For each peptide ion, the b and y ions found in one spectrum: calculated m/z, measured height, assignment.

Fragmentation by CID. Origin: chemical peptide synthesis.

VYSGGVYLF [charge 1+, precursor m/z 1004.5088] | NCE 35
350.171:1 [b3]
407.193:1 [b4]
442.234:2 [y3]
464.214:8 [b5]
541.302:1 [y4]
563.282:20 [b6]
598.324:1 [y5]
655.345:3 [y6]
726.346:27 [b7]
742.377:12 [y7]
839.430:100 [b8]
905.440:2 [y8]

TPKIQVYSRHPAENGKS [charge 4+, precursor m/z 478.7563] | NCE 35
146.087:1 [y3^2+]
164.105:1 [b3^2+]
199.108:4 [b2]
203.108:3 [y4^2+]
234.145:1 [y2]
280.472:1 [y8^3+]
284.676:4 [b5^2+]
291.166:5 [y3]
303.148:1 [y6^2+]
327.203:3 [b3]
332.505:1 [y9^3+]
334.211:8 [b6^2+]
351.674:100 [y7^2+]
361.516:2 [y10^3+]
404.228:10 [b10^3+]
405.209:7 [y4]
415.871:20 [y11^3+]
436.579:12 [b11^3+]
440.287:5 [b4]
448.893:90 [y12^3+]
459.258:15 [b8^2+]
460.258:23 [b12^3+]
491.580:3 [y13^3+]
498.254:6 [y9^2+]
503.272:15 [b13^3+]
529.274:11 [y14^3+]
534.252:21 [y5]
537.309:11 [b9^2+]
541.771:61 [y10^2+]
560.294:29 [b15^3+]
568.345:16 [b5]
571.973:47 [y15^3+]
604.323:27 [y16^3+]
605.838:70 [b10^2+]
623.302:73 [y11^2+]
654.365:3 [b11^2+]
667.414:13 [b6]
672.836:19 [y12^2+]
689.883:5 [b12^2+]
702.342:5 [y7]
754.404:5 [b13^2+]
793.408:5 [y14^2+]
811.426:2 [b14^2+]
830.477:1 [b7]
839.937:4 [b15^2+]
857.455:1 [y15^2+]
903.984:1 [b16^2+]
917.509:1 [b8]
995.502:1 [y9]
1073.610:1 [b9]
1082.534:1 [y10]

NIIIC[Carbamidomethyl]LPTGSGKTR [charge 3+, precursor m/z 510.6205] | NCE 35
175.119:1 [y1]
202.634:1 [y3^2+]
228.134:16 [b2]
231.145:1 [y4^2+]
276.167:1 [y2]
303.172:1 [y6^2+]
341.218:10 [b3]
402.222:2 [y8^2+]
404.262:1 [y3]
454.302:3 [b4]
458.764:1 [y9^2+]
461.283:1 [y4]
538.779:14 [y10^2+]
548.315:1 [y5]
595.322:30 [y11^2+]
614.333:1 [b5]
627.847:1 [b12^2+]
651.864:100 [y12^2+]
706.384:1 [y7]
708.406:1 [y13^2+]
727.417:1 [b6]
803.437:1 [y8]
824.470:1 [b7]
916.521:1 [y9]

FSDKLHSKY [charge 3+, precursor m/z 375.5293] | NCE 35
182.081:9 [y1]
199.108:1 [y3^2+]
235.108:6 [b2]
267.637:3 [y4^2+]
296.160:1 [b5^2+]
310.176:3 [y2]
324.179:2 [y5^2+]
350.135:3 [b3]
364.690:3 [b6^2+]
388.227:10 [y6^2+]
397.208:5 [y3]
408.206:1 [b7^2+]
445.740:32 [y7^2+]
472.253:10 [b8^2+]
478.230:1 [b4]
489.256:100 [y8^2+]
534.267:4 [y4]
591.314:1 [b5]
647.351:2 [y5]
728.373:1 [b6]
775.446:1 [y6]
815.405:1 [b7]
890.473:1 [y7]

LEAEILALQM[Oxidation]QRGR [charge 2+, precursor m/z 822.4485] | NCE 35
232.140:2 [y2]
243.134:3 [b2]
314.171:8 [b3]
388.242:2 [y3]
443.214:8 [b4]
488.261:3 [y8^2+]
516.300:3 [y4]
544.803:3 [y9^2+]
556.298:9 [b5]
601.345:22 [y10^2+]
663.336:2 [y5]
665.867:4 [y11^2+]
669.382:100 [b6]
701.385:75 [y12^2+]
740.419:16 [b7]
765.906:5 [y13^2+]
853.503:9 [b8]
904.478:2 [y7]
975.515:4 [y8]
981.562:4 [b9]
1088.599:2 [y9]
1128.597:1 [b10]
1201.683:1 [y10]
1256.656:1 [b11]
1330.726:1 [y11]
1401.763:1 [y12]
1412.757:5 [b12]
1469.778:7 [b13]
1530.806:1 [y13]

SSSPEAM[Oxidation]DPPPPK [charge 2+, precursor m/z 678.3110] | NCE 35
244.166:1 [y2]
262.103:1 [b3]
341.218:5 [y3]
359.156:1 [b4]
399.197:1 [y7^2+]
434.715:1 [y8^2+]
438.271:3 [y4]
488.199:1 [b5]
499.237:1 [y9^2+]
535.324:100 [y5]
547.763:32 [y10^2+]
559.236:2 [b6]
591.279:27 [y11^2+]
634.795:1 [y12^2+]
650.351:4 [y6]
706.271:1 [b7]
797.386:3 [y7]
821.298:78 [b8]
868.423:4 [y8]
918.351:1 [b9]
997.466:1 [y9]
1015.404:2 [b10]
1094.519:5 [y10]
1112.456:1 [b11]
1181.551:1 [y11]
1209.509:1 [b12]

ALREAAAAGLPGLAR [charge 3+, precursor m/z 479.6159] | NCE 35
171.118:1 [b3^2+]
175.119:1 [y1]
185.128:1 [b2]
246.156:1 [y2]
257.161:22 [y5^2+]
271.158:1 [b5^2+]
306.677:1 [b6^2+]
313.703:2 [y6^2+]
341.230:1 [b3]
342.195:2 [b7^2+]
342.214:2 [y7^2+]
359.240:1 [y3]
377.714:8 [b8^2+]
377.732:8 [y8^2+]
406.225:8 [b9^2+]
413.251:1 [y9^2+]
416.262:4 [y4]
448.769:9 [y10^2+]
462.767:100 [b10^2+]
470.272:1 [b4]
484.288:1 [y11^2+]
511.293:2 [b11^2+]
513.314:69 [y5]
539.804:1 [b12^2+]
541.309:1 [b5]
548.809:1 [y12^2+]
596.346:1 [b13^2+]
612.346:1 [b6]
626.398:2 [y6]
683.383:8 [b7]
683.402:8 [y14^2+]
683.420:8 [y7]
754.421:2 [b8]
754.457:2 [y8]
811.442:8 [b9]
825.494:1 [y9]
896.531:1 [y10]
924.526:8 [b10]

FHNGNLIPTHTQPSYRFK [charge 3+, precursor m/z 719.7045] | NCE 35
285.135:20 [b2]
294.181:1 [y2]
342.167:1 [b6^2+]
399.178:4 [b3]
399.219:4 [y6^2+]
447.235:1 [b8^2+]
450.282:2 [y3]
456.199:1 [b4]
463.248:1 [y7^2+]
513.772:1 [y8^2+]
566.288:2 [b10^2+]
570.242:2 [b5]
582.301:3 [y9^2+]
616.812:4 [b11^2+]
632.825:3 [y10^2+]
680.841:6 [b12^2+]
681.352:29 [y11^2+]
683.326:10 [b6]
700.378:3 [y5]
729.368:2 [b13^2+]
737.894:5 [y12^2+]
772.884:1 [b14^2+]
794.436:5 [y13^2+]
796.410:16 [b7]
797.430:26 [y6]
851.457:4 [y14^2+]
854.416:1 [b15^2+]
879.968:23 [y15^2+]
893.463:1 [b8]
925.489:4 [y7]
932.466:1 [b16^2+]
936.989:100 [y16^2+]
994.510:1 [b9]
1005.519:2 [y17^2+]
1026.537:6 [y8]
1131.569:1 [b10]
1163.596:1 [y9]
1232.617:1 [b11]
1264.643:1 [y10]
1360.676:1 [b12]
1361.696:6 [y11]

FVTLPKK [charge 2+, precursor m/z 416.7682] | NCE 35
147.113:2 [y1]
243.176:1 [y4^2+]
247.144:22 [b2]
275.208:1 [y2]
293.700:1 [y5^2+]
343.234:1 [y6^2+]
343.715:1 [b6^2+]
348.192:5 [b3]
372.261:12 [y3]
461.276:1 [b4]
485.345:7 [y4]
558.329:1 [b5]
586.392:100 [y5]
685.461:3 [y6]
686.424:3 [b6]

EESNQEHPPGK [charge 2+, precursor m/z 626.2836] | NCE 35
204.134:1 [y2]
259.092:3 [b2]
268.153:1 [y5^2+]
301.187:9 [y3]
346.124:2 [b3]
398.240:100 [y4]
460.167:3 [b4]
476.194:2 [b8^2+]
497.241:42 [y9^2+]
535.299:16 [y5]
553.231:11 [b10^2+]
588.226:6 [b5]
664.341:11 [y6]
717.269:2 [b6]
792.400:3 [y7]
854.328:68 [b7]
906.443:4 [y8]
951.380:5 [b8]
993.475:7 [y9]
1048.433:1 [b9]
1105.454:6 [b10]
1122.517:1 [y10]

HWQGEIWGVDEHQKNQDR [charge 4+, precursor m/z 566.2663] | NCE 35
175.119:5 [y1]
255.116:1 [b4^2+]
263.472:2 [y6^3+]
290.146:1 [y2]
309.158:2 [y7^3+]
319.638:3 [b5^2+]
324.146:3 [b2]
330.675:3 [y5^2+]
352.172:2 [y8^3+]
376.180:10 [b6^2+]
390.515:3 [y9^3+]
418.204:5 [y3]
423.537:3 [y10^3+]
442.545:18 [y11^3+]
452.204:8 [b3]
463.234:8 [y7^2+]
469.219:24 [b7^2+]
492.221:4 [b12^3+]
504.571:87 [y12^3+]
509.226:25 [b4]
527.755:17 [y8^2+]
532.247:13 [y4]
534.908:42 [b13^3+]
542.266:29 [y13^3+]
547.264:67 [b9^2+]
577.606:1 [b14^3+]
585.268:28 [y9^2+]
585.280:28 [y14^3+]
604.287:29 [y15^3+]
634.803:30 [y10^2+]
638.268:32 [b5]
658.306:11 [b16^3+]
660.342:7 [y5]
663.313:100 [y11^2+]
696.649:10 [b17^3+]
709.000:9 [y17^3+]
737.829:2 [b12^2+]
751.352:64 [b6]
756.353:60 [y12^2+]
788.401:2 [y6]
801.858:7 [b13^2+]
812.895:4 [y13^2+]
865.905:3 [b14^2+]
877.416:1 [y14^2+]
905.927:4 [y15^2+]
922.927:1 [b15^2+]
937.432:4 [b7]
986.956:1 [b16^2+]
994.453:5 [b8]
1044.470:1 [b17^2+]
1093.521:1 [b9]
1208.548:1 [b10]
1337.591:1 [b11]

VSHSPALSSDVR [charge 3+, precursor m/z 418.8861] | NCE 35
175.119:7 [y1]
187.108:2 [b2]
195.111:1 [y3^2+]
238.627:3 [y4^2+]
254.629:1 [b5^2+]
274.187:10 [y2]
282.143:45 [y5^2+]
290.148:9 [b6^2+]
324.167:8 [b3]
338.685:22 [y6^2+]
346.690:44 [b7^2+]
374.203:3 [y7^2+]
389.214:25 [y3]
390.206:35 [b8^2+]
411.199:5 [b4]
422.730:1 [y8^2+]
433.722:6 [b9^2+]
466.246:1 [y9^2+]
476.246:45 [y4]
491.235:11 [b10^2+]
508.251:1 [b5]
534.775:4 [y10^2+]
563.278:100 [y5]
578.291:2 [y11^2+]
579.289:22 [b6]
676.362:6 [y6]
692.373:24 [b7]
747.400:1 [y7]
779.405:2 [b8]
981.464:1 [b10]

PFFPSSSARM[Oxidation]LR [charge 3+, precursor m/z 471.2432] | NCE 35
175.119:1 [y1]
218.123:2 [y3^2+]
245.128:19 [b2]
288.203:1 [y2]
296.173:1 [y4^2+]
331.692:1 [y5^2+]
375.208:1 [y6^2+]
392.197:10 [b3]
418.724:1 [y7^2+]
435.238:1 [y3]
462.240:5 [y8^2+]
489.246:1 [b9^2+]
489.250:1 [b4]
510.766:39 [y9^2+]
562.763:1 [b10^2+]
576.282:1 [b5]
584.301:100 [y10^2+]
591.340:1 [y4]
619.305:1 [b11^2+]
657.835:36 [y11^2+]
749.409:1 [y6]
750.346:1 [b7]
836.441:1 [y7]
923.473:1 [y8]
977.484:1 [b9]